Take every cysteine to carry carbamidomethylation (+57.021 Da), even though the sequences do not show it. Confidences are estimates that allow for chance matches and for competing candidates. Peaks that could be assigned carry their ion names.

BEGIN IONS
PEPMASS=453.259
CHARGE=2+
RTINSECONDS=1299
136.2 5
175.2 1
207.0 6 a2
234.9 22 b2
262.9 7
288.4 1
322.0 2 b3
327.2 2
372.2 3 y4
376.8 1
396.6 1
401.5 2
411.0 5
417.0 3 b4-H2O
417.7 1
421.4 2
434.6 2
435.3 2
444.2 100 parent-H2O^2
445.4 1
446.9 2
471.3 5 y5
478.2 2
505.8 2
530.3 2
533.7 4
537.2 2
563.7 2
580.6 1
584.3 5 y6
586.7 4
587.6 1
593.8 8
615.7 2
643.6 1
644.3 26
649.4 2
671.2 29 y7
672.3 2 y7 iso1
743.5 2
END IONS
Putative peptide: AYSIVPGAK
Estimated confidence: 98%
Explained intensity: 64%; Bond coverage: 4 of 8; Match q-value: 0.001; Source protein: V/A-type H+-transporting ATPase subunit E (C8U37_101251, A0A2T5IRI2); Location: 118-126; Organism: Trichococcus patagoniensis; Measured neutral mass: 904.503 Da; Order taken from the database: A1-Y2, P6-K9

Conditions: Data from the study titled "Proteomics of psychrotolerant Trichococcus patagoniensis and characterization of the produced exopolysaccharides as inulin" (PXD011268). Sample: Trichococcus patagoniensis. Sample details: strain: DSM 18806T; material: cells; treatment: growth at 0 °C; extract: French press lysate, in-gel tryptic digest; fraction: gel slice d. Cleaved with trypsin. How were the spectra acquired? On LTQ Orbitrap, using CID. Fragments were measured at unit resolution, so match them within 0.5 m/z.